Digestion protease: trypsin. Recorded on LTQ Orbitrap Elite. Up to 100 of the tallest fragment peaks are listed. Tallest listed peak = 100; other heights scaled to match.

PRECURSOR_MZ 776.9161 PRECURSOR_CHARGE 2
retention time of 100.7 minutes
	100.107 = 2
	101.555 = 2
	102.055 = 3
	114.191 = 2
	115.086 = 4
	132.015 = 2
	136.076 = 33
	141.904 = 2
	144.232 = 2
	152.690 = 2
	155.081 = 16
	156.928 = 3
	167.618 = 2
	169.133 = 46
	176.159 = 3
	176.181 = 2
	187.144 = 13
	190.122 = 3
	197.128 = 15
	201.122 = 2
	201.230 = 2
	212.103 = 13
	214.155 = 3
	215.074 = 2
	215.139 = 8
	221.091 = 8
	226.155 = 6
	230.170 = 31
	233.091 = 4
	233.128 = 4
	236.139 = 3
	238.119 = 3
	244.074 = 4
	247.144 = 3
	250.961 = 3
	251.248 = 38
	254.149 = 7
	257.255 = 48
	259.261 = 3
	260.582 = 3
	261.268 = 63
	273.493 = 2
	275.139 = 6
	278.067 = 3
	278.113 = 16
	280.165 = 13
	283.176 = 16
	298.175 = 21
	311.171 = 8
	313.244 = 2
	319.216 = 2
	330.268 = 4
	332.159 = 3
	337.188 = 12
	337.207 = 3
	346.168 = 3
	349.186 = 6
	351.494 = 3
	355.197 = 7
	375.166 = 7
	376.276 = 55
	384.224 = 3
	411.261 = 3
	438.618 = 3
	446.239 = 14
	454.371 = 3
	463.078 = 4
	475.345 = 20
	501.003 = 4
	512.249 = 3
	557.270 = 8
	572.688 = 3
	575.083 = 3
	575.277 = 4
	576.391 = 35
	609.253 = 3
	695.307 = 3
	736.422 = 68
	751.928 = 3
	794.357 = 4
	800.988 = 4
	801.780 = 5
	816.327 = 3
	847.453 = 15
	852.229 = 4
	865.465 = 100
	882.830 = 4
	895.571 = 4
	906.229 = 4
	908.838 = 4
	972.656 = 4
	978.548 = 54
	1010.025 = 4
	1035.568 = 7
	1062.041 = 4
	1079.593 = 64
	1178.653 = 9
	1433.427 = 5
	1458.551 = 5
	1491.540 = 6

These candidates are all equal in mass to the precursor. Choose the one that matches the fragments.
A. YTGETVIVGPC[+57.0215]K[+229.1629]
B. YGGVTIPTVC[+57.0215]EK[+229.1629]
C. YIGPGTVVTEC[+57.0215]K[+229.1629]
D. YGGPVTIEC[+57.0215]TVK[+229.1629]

Choice D (YGGPVTIEC[+57.0215]TVK[+229.1629]).

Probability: 0.99
Labelled peaks: 376.276 [y1], 475.345 [y2], 576.391 [y3], 736.422 [y4], 865.465 [y5], 978.548 [y6], 1079.593 [y7], 1178.653 [y8], 221.091 [b2], 278.113 [b3], 375.166 [b4], 575.277 [b6], 847.453 [y5-18], 557.270 [b6-18], 155.081 [int(GP)], 169.133 [int(PV-28)], 187.144 [int(TI-28)], 197.128 [int(PV)], 201.122 [int(VT)], 212.103 [int(GGP)], 215.139 [int(TI)], 254.149 [int(GPV)], 280.165 [int(PVT-18)], 298.175 [int(PVT)], 311.171 [int(GGPV)], 355.197 [int(GPVT)], 411.261 [int(PVTI)], 102.055 [imm E], 136.076 [imm Y], 230.170 [intact tag]